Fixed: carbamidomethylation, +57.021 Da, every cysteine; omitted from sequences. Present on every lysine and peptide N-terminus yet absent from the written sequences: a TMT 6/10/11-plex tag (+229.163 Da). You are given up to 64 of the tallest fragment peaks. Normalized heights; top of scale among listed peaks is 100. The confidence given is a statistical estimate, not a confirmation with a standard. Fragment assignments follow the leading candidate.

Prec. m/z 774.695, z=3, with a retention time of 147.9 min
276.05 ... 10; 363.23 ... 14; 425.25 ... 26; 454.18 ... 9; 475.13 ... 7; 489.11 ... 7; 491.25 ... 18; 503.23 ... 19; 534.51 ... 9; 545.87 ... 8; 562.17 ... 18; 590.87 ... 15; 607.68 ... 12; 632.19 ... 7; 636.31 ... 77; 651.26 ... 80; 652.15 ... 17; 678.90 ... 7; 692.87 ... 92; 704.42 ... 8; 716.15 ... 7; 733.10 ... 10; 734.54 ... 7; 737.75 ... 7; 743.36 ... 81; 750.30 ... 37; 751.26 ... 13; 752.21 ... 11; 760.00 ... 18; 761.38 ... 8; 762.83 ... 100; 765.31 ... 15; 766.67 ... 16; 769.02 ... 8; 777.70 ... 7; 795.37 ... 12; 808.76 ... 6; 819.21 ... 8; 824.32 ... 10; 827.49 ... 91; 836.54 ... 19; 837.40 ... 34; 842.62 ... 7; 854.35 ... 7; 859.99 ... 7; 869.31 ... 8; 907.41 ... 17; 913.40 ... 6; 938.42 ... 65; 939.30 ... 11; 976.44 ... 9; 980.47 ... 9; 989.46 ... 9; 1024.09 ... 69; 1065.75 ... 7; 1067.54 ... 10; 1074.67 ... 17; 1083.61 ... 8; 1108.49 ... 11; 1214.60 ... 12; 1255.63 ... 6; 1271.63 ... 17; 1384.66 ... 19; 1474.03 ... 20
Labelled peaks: y2 = 276.05 | y3 = 363.23 | b5(2+) = 454.18 | a2 = 475.13 | y4 = 491.25 | b2 = 503.23 | y10-18(2+) = 545.87 | b8(2+) = 636.31 | y5 = 651.26 | y5 13C = 652.15 | b9(2+) = 692.87 | b10-18(2+) = 734.54 | b10(2+) = 743.36 | y6 = 750.30 | y6 13C = 751.26 | parent-18(3+) = 769.02 | b11-18(2+) = 777.70 | b12-18(2+) = 827.49 | b12(2+) = 836.54 | y7 = 837.40 | b5 = 907.41 | y8 = 938.42 | y8 13C = 939.30 | b14(2+) = 980.47 | b15(2+) = 1024.09 | b6 = 1067.54 | b16(2+) = 1074.67 | y10 = 1108.49 | b7 = 1214.60 | y11 = 1255.63 | b8 = 1271.63 | b9 = 1384.66
Peptide call: CLPCFCFGITSVCQSTR (high)
PTMs: only the fixed ones
Chemical formula: C95[13C]4H157N26[15N]O29S4
Monoisotopic mass: 2321.0628 Da
Cleavages seen: 13 of 16
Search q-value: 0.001
From protein: Basement membrane-specific heparan sulfate proteoglycan core protein (HSPG2, P98160)
Organism: Homo sapiens
Cleavage: one end was not made by the enzyme
Residues the ladder does not order: C1-L2, P3-F5

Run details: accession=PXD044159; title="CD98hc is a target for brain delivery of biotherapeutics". The specimen is from Homo sapiens. Proteins were digested with trypsin. MS/MS on Orbitrap Fusion, fragmentation by CID. Fragment tolerance: 0.5 m/z.